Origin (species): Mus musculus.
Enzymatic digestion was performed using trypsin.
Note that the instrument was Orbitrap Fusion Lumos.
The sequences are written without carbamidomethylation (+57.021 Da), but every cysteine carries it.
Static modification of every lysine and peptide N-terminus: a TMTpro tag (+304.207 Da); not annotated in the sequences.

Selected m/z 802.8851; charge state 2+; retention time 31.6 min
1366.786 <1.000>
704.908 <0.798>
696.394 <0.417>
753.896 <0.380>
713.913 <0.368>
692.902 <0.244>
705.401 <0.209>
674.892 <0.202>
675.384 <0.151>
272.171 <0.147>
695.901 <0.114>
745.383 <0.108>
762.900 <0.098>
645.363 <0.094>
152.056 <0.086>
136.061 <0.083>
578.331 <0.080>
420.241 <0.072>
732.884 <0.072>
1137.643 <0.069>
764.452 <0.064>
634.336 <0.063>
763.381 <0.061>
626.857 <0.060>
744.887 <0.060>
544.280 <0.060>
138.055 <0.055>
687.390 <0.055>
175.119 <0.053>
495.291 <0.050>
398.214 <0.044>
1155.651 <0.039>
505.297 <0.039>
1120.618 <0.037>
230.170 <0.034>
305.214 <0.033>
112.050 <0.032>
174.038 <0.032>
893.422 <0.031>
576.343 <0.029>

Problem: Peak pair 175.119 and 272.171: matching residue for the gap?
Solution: It works out to 97.052, which fits proline (P) (residue mass 97.053).

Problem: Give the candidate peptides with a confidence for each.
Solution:
* DRS[Phospho]PIRGS[Phospho]PR (high, 99%)

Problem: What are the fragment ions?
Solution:
  753.90 p-H3PO4(2+)
  272.17 y2
  645.36 b3-H3PO4
  420.24 b1
  764.45 y7-H3PO4
  544.28 y9-H3PO4(2+)
  175.12 y1
  398.21 y4-H3PO4
  305.21 intact tag
  576.34 b2

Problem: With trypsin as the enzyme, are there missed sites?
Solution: The enzyme failed to cut after R2 and R6, giving a count of 2.